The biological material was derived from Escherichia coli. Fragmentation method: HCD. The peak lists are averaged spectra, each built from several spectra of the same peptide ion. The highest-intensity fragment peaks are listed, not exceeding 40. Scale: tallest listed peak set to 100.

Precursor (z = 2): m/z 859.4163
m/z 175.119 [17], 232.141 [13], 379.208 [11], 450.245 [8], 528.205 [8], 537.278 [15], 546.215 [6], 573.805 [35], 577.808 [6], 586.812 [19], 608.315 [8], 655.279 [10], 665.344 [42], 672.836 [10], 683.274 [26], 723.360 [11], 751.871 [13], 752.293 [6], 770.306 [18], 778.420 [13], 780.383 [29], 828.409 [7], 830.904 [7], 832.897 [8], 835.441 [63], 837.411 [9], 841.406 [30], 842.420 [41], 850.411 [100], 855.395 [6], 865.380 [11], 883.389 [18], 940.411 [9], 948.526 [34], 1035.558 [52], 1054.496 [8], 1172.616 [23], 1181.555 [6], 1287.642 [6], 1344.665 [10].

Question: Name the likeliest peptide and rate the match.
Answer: GTGGTGDHSLGLGASAFGR, 99%

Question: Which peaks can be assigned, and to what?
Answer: 175.119 y1; 232.141 y2; 379.208 y3; 450.245 y4; 537.278 y5; 608.315 y6; 778.420 y8; 835.441 y9; 948.526 y10; 1035.558 y11; 1172.616 y12; 586.812 y12++; 1287.642 y13; 1344.665 y14; 672.836 y14++; 723.360 y15++; 751.871 y16++; 780.383 y17++; 830.904 y18++; 546.215 b7; 683.274 b8; 770.306 b9; 883.389 b10; 940.411 b11; 1181.555 b14; 577.808 y12-H2O++; 528.205 b7-H2O; 752.293 b9-H2O; 865.380 b10-H2O; 655.279 a8; 855.395 a10; 850.411 prec-H2O++

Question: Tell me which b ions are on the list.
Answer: b7, b8, b9, b10, b11 and b14.

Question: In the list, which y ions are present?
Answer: y1, y2, y3, y4, y5, y6, y8, y9, y10, y11, y12, y13, y14, y15, y16, y17 and y18.